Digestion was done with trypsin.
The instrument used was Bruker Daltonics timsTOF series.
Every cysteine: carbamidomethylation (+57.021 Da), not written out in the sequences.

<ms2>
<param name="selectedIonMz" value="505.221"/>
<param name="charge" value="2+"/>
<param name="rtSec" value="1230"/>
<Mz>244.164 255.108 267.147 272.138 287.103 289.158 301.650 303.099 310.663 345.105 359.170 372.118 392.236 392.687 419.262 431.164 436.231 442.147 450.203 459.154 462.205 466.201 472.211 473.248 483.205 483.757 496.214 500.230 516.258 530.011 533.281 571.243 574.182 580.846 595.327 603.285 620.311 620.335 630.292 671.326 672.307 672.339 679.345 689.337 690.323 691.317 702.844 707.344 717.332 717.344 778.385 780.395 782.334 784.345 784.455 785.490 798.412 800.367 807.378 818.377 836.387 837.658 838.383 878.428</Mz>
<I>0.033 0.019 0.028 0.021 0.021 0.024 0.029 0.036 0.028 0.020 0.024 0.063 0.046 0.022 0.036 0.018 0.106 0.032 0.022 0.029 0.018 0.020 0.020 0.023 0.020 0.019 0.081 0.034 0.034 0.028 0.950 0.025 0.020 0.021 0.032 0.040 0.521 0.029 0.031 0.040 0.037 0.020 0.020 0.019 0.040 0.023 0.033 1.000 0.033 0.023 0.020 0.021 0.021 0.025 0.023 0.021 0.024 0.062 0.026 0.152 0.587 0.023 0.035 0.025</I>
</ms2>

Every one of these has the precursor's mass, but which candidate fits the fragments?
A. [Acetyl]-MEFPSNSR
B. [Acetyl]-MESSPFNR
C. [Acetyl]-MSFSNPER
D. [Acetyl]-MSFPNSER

Answer: B
Matched b and y ions stand at 3 for A, 9 for B, 2 for C and 2 for D.

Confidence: secure
What each peak is: y2 (289.158), y3 (436.231), y4 (533.281), y4^2+ (267.147), y5 (620.311), y5^2+ (310.663), y6 (707.344), y7 (836.387), b2 (303.099), y2-17 (272.138), y4-17 (516.258), y5-17 (603.285), y6-18 (689.337), y6-17 (690.323), y7-18 (818.377), b3-18 (372.118), b4-18 (459.154), parent-18^2+ (496.214), internal PFN (359.170)